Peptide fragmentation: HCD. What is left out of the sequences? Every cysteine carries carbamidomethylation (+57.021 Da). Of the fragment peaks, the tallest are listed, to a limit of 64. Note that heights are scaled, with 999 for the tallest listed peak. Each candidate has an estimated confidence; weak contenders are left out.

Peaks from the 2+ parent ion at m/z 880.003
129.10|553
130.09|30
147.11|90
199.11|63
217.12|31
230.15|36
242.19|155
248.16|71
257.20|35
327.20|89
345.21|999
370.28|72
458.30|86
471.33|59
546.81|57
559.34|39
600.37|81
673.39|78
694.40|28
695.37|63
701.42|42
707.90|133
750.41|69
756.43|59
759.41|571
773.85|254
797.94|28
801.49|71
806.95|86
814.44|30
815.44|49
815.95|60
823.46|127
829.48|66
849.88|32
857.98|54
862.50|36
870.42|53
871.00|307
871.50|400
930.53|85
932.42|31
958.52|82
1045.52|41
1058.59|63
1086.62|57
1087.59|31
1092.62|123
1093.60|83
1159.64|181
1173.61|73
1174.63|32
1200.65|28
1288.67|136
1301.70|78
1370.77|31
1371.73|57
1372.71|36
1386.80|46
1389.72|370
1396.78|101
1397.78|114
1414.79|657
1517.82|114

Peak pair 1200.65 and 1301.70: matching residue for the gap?
The gap comes to 101.05. The residue that fits is threonine (T), residue mass 101.05.

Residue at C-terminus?
The residue is lysine (K).

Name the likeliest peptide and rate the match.
LKKTETQEKNTLPTK
Match confidence: high, 99%

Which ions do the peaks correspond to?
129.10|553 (y1-18)
130.09|30 (y1-17)
147.11|90 (y1)
199.11|63 (internal PT)
217.12|31 (unassigned)
230.15|36 (y2-18)
242.19|155 (b2)
248.16|71 (y2)
257.20|35 (internal KK)
327.20|89 (y3-18)
345.21|999 (y3)
370.28|72 (b3)
458.30|86 (y4)
471.33|59 (b4)
546.81|57 (unassigned)
559.34|39 (y5)
600.37|81 (b5)
673.39|78 (y6)
694.40|28 (unassigned)
695.37|63 (y12(2+))
701.42|42 (b6)
707.90|133 (b12(2+))
750.41|69 (y13-18(2+))
756.43|59 (b13(2+))
759.41|571 (y13(2+))
773.85|254 (unassigned)
797.94|28 (b14-18(2+))
801.49|71 (y7)
806.95|86 (b14(2+))
814.44|30 (unassigned)
815.44|49 (unassigned)
815.95|60 (unassigned)
823.46|127 (y14(2+))
829.48|66 (b7)
849.88|32 (unassigned)
857.98|54 (unassigned)
862.50|36 (unassigned)
870.42|53 (unassigned)
871.00|307 (prec-18(2+))
871.50|400 (prec-17(2+))
930.53|85 (y8)
932.42|31 (unassigned)
958.52|82 (b8)
1045.52|41 (unassigned)
1058.59|63 (y9)
1086.62|57 (b9)
1087.59|31 (unassigned)
1092.62|123 (unassigned)
1093.60|83 (unassigned)
1159.64|181 (y10)
1173.61|73 (unassigned)
1174.63|32 (unassigned)
1200.65|28 (b10)
1288.67|136 (y11)
1301.70|78 (b11)
1370.77|31 (unassigned)
1371.73|57 (y12-18)
1372.71|36 (y12-17)
1386.80|46 (a12)
1389.72|370 (y12)
1396.78|101 (b12-18)
1397.78|114 (b12-17)
1414.79|657 (b12)
1517.82|114 (y13)

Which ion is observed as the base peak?
m/z 345.21: y3, the last 3 residues (PTK), charge 1+.